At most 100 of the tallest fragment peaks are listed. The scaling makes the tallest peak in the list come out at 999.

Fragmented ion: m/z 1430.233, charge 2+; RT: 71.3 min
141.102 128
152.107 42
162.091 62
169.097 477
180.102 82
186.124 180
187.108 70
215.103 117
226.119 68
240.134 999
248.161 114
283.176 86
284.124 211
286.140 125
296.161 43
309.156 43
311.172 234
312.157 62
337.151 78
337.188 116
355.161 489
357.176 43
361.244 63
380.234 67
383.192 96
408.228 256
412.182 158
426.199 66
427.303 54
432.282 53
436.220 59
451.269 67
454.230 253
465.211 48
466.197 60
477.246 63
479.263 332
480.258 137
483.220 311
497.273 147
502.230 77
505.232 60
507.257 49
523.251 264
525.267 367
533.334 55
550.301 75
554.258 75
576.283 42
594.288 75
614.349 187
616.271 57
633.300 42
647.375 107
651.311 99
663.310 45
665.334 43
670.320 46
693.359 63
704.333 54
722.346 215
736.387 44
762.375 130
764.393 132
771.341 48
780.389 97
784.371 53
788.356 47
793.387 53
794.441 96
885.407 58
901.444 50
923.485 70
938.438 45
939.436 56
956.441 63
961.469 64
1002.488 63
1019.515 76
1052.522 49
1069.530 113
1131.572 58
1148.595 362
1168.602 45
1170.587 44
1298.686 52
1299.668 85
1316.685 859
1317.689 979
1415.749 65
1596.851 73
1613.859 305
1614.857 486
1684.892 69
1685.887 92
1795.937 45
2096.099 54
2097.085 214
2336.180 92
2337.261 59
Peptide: DVAPAAPAAPADQAPTVPAPQEFNTAITK
Estimated confidence: 0.99
PTMs: none
Molecular formula: C127H199N33O42
Monoisotopic mass: 2858.4450 Da
Share of listed intensity explained: 65%
Backbone bonds with an ion: 19 of 28
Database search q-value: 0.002
Interpreted peaks:
- a2, 187.108
- b2, 215.103
- int(APA), 240.134
- y2, 248.161
- int(PAD), 284.124
- b3, 286.140
- int(APAA), 311.172
- int(PQE-H2O), 337.151
- int(PAAP), 337.188
- int(PQE), 355.161
- y3, 361.244
- b4, 383.192
- int(PADQ), 412.182
- int(APQE), 426.199
- y4, 432.282
- b5-H2O, 436.220
- b5, 454.230
- int(PAAPAA), 479.263
- int(PADQA), 483.220
- a6, 497.273
- int(PQEF), 502.230
- b6-H2O, 507.257
- int(PAPQE), 523.251
- b6, 525.267
- y5, 533.334
- int(PQEFN), 616.271
- y6, 647.375
- int(PAPQEF), 670.320
- b8, 693.359
- b9, 764.393
- y7, 794.441
- y8, 923.485
- y10-NH3, 1131.572
- y10, 1148.595
- y12-H2O, 1298.686
- y12-NH3, 1299.668
- y12, 1316.685
- y12 13C, 1317.689
- y13, 1415.749
- y15, 1613.859
- y15 13C, 1614.857
- y16, 1684.892
- y16 13C, 1685.887
- y17-NH3, 1795.937

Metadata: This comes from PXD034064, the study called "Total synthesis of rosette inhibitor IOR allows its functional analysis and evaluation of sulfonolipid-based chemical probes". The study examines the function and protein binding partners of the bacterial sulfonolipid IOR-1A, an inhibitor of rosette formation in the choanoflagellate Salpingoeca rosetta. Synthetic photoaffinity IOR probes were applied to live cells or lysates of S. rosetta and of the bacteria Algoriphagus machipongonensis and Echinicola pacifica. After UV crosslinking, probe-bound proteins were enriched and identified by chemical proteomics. For digestion, trypsin was used.